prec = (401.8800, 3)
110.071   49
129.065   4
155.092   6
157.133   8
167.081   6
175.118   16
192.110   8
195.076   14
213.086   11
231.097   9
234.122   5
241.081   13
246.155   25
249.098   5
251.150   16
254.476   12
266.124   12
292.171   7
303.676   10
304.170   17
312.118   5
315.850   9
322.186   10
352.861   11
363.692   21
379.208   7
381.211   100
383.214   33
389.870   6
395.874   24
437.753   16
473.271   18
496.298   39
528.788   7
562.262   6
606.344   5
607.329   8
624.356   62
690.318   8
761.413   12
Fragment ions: y1 +R = 175.118 | y2 +A = 246.155 | y3 +H = 383.214 | y3^2+ = 192.110 | y4 +L = 496.298 | y5 +Q = 624.356 | y6 +H = 761.413 | y6^2+ = 381.211 | y7^2+ +L = 437.753 | y7^3+ = 292.171 | y8^2+ +A = 473.271 | y8^3+ = 315.850 | y5-NH3 = 607.329 | y5-NH3^2+ = 304.170 | y9-H2O^2+ = 528.788 | b2-H2O = 241.081 | b3-H2O = 312.118 | b5-H2O = 562.262 | b6-H2O = 690.318 | a2 = 231.097 | precursor-H2O^3+ = 395.874 | int(LH) = 251.150 | int(HQ) = 266.124 | int(ALH) = 322.186 | int(LHQ) = 379.208 | imm(H) = 110.071
Top hit: EEALHQLHAR (0.90)
Elemental formula: C51H82N18O16
Theoretical neutral mass: 1202.6156 Da
Error: +2.1 ppm
Protein's organism: Homo sapiens
Neutral mass: 1202.618 Da

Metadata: Taxon: Homo sapiens. For these spectra the fragmentation method was HCD.